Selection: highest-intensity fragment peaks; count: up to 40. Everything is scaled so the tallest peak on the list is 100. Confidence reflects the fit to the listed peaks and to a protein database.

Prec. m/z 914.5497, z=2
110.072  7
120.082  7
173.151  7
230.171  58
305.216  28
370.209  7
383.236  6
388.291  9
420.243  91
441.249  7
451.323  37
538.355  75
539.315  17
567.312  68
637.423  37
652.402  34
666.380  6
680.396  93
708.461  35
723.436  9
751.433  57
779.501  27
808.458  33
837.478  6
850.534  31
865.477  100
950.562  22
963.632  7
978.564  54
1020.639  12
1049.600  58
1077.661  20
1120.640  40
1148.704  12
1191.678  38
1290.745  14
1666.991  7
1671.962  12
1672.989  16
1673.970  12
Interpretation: [TMTpro]-DFLAGGIAAAVSK[TMTpro] (prob. 0.99)
Elemental formula: C71[13C]14H140N16[15N]4O23; Precursor mass error: +5.3 ppm; Matched intensity: 87%; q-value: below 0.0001; Protein: ADP/ATP translocase 1 (Slc25a4, P48962); Location: 11-23; Measured neutral mass: 1827.085 Da
Fragment annotation:
immonium F	120.08
whole tag	305.22
b1	420.24
y1	451.32
y2	538.36
a2	539.32
b2	567.31
y3	637.42
a3	652.40
b3	680.40
y4	708.46
a4	723.44
b4	751.43
y5	779.50
b5	808.46
a6	837.48
y6	850.53
b6	865.48
a7	950.56
b7	978.56
y8	1020.64
b8	1049.60
y9	1077.66
b9	1120.64
y10	1148.70
b10	1191.68
b11	1290.75

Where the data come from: This sample is of Mus musculus origin. The protein sample was treated with trypsin for digestion. Tandem mass spectra were obtained on Orbitrap Fusion Lumos.